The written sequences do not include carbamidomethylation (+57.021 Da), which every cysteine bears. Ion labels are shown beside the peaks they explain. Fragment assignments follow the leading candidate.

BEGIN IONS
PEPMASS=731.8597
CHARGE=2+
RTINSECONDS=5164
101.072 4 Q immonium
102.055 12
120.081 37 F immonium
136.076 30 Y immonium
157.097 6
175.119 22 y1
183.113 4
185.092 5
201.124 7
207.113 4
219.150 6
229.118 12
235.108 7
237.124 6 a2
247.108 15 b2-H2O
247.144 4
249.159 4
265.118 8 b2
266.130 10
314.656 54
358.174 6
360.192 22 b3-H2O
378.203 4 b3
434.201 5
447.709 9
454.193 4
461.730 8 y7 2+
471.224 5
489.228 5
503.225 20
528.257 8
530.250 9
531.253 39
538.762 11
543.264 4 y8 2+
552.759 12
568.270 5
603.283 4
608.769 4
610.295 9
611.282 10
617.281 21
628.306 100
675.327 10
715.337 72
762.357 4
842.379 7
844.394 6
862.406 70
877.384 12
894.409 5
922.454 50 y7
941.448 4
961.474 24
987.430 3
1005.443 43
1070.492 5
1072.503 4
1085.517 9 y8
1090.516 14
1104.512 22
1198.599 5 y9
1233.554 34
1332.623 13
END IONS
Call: YTLYPNNFQFR
Certainty: very likely
PTMs: none
Calculated monoisotopic mass: 1461.7041 Da
Precursor error: +0.5 ppm
Intensity explained: 22%
From protein: Beta-hexosaminidase subunit alpha (Hexa, P29416)
Location: 37-47
Organism: Mus musculus
Precursor neutral mass: 1461.705 Da
Order not fixed by the main ion series: Y1-T2, P5-F10
Likely also present: YGGLHFSDQVEVFSPPGSDR/3 at m/z 732.01, with y4 434.201, b5 528.257, y5 531.253, y6 628.306, b6 675.327, y7 715.337, b7 762.357, y8 862.406, b8 877.384, y9 961.474, b9 1005.443, y10 1090.516, b10 1104.512, b11 1233.554, b12 1332.623

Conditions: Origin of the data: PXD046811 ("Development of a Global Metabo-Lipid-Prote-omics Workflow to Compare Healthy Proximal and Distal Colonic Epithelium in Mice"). Sample: Mus musculus. Conditions of this sample: genotype: wild type; health: healthy. The protease here was trypsin. Fragmentation was carried out by HCD, with Q Exactive HF-X as the instrument.